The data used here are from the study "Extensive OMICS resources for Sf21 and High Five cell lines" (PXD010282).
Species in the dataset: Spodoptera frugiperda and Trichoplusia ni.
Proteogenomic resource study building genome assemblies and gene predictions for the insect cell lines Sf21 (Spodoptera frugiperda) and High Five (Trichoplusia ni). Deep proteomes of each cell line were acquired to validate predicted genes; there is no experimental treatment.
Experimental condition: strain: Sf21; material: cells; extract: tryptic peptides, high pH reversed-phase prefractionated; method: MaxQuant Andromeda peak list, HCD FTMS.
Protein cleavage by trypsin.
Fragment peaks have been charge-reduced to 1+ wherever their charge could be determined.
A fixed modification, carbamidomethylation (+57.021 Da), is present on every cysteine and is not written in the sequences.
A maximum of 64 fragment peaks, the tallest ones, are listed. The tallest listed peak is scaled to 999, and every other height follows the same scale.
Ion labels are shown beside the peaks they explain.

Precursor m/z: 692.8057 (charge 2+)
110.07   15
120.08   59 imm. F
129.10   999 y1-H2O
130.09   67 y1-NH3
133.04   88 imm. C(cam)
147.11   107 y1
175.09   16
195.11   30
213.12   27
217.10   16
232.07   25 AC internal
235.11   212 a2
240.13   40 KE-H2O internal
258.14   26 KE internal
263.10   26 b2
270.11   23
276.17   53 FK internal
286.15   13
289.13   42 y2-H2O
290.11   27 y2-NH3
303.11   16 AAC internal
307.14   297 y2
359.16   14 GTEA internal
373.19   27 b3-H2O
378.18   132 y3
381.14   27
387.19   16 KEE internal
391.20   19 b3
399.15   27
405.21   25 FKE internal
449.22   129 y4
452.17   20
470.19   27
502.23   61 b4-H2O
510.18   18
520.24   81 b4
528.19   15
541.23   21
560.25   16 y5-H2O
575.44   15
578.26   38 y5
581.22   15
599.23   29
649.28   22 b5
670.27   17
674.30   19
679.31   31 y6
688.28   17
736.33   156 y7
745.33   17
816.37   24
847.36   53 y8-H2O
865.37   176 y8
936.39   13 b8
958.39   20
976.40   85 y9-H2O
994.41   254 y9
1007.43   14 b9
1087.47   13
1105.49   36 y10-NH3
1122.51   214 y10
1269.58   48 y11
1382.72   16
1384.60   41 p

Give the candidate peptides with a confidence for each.
1. DFKEEGTEAACK (secure, 99%)

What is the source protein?
Obg-like ATPase 1 (LOC118267259, A0A9R0E5I7, Spodoptera frugiperda), residues 350 to 361; it is shared, with other genes numbering 2.